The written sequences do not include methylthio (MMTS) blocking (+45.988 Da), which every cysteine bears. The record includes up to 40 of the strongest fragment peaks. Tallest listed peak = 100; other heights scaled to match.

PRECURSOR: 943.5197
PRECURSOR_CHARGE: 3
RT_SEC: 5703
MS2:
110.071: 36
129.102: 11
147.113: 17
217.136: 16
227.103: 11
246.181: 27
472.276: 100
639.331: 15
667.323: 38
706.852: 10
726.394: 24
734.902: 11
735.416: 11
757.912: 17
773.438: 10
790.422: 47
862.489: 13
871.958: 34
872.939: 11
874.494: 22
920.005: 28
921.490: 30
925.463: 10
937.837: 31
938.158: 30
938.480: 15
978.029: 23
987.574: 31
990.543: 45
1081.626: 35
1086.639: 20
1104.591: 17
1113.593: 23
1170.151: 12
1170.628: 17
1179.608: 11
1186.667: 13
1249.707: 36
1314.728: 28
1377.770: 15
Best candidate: MIGLDHPLIPVQHQYVITSTIPEVK
Est. probability: 0.99
Alternatives: none close
Mods: none; Intensity explained: 84%; Bonds covered: 13 of 24; Source protein: Dimethylglycine dehydrogenase, mitochondrial (Dmgdh, A0A0G2K9Y2); Location: 278-302; Organism: Rattus norvegicus
Fragment ions: [(110.071, "imm(H)"), (129.102, "y1-H2O+"), (147.113, "y1+"), (217.136, "a2+"), (227.103, "internal PE"), (246.181, "y2+"), (472.276, "y4+"), (639.331, "a6+"), (667.323, "b6+"), (726.394, "b13++"), (757.912, "y13++"), (773.438, "y7+"), (790.422, "b14++"), (871.958, "b15++"), (874.494, "y8+"), (920.005, "y16++"), (921.490, "b16++"), (937.837, "prec-NH3+++"), (978.029, "b17++"), (987.574, "y9+"), (990.543, "b9+"), (1081.626, "y19++"), (1086.639, "y10+"), (1113.593, "b20-H2O++"), (1170.628, "b21-NH3++"), (1186.667, "b11+"), (1249.707, "y11+"), (1314.728, "b12+"), (1377.770, "y12+")]

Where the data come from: Sampled organism(s): Rattus norvegicus. The study asks how a spontaneous nonsense mutation in the Tuft1 gene, found in the BXH6 recombinant inbred rat strain, affects glucose and lipid metabolism. Liver proteomes of four wild-type and four Tuft1 mutant BXH6 rats were compared by label-free DDA proteomics. The sample: strain: BXH6 recombinant inbred; material: liver; genotype: Tuft1 nonsense mutant. Digestion protease: trypsin. Mass spectrometer: Orbitrap Exploris 480. Fragmentation method: HCD.